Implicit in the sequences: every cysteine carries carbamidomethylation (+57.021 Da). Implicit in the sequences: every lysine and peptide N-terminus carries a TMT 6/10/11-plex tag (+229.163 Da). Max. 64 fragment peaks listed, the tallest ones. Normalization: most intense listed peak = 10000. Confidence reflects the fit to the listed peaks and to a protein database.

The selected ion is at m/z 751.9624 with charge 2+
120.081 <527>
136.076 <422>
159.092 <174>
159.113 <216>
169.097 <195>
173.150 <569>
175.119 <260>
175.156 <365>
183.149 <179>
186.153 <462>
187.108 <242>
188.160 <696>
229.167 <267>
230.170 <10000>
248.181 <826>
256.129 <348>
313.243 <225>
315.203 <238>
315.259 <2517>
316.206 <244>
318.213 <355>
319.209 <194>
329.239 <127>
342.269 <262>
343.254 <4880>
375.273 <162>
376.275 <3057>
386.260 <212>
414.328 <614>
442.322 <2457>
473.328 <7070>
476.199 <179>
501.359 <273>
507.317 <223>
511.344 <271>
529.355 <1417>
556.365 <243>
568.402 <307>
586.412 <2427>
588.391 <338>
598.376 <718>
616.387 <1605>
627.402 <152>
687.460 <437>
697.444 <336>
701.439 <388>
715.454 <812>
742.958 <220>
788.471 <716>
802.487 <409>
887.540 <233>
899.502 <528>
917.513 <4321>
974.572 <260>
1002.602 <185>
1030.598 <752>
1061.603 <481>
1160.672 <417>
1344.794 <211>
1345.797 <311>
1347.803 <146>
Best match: LVSSVSDLPK
Probability: 99%
Mods: only the fixed ones
Chemical formula: C62[13C]8H121N13[15N]2O20
Mass error: -1.3 ppm
Share of listed intensity explained: 85%
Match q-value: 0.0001
Source protein: Hydroxymethylglutaryl-CoA synthase, mitochondrial (Hmgcs2, P54869)
Residues: 438-447
Organism: Mus musculus
Measured neutral mass: 1501.910 Da
Order not shown by the fragments: none
Fragment assignments:
230.170 → cleaved tag
473.328 → y2
343.254 → b1
917.513 → b7
376.275 → y1
315.259 → a1
442.322 → b2
586.412 → y3
616.387 → b4
529.355 → b3
715.454 → b5
1030.598 → b8
598.376 → b4-H2O
788.471 → y5
414.328 → a2
899.502 → b7-H2O
1061.603 → y8
687.460 → a5
1160.672 → y9
802.487 → b6
701.439 → y4
588.391 → a4
697.444 → b5-H2O
568.402 → y3-H2O
501.359 → a3
511.344 → b3-H2O
974.572 → y7
187.108 → int VS
887.540 → y6
742.958 → p-H2O²⁺
159.113 → int VS-CO
169.097 → int VS-H2O
1002.602 → a8

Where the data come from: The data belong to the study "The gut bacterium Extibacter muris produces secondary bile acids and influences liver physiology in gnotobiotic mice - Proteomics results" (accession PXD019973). The sample under study is from Mus musculus. Proteolysis was carried out with trypsin. Measured on Q Exactive HF.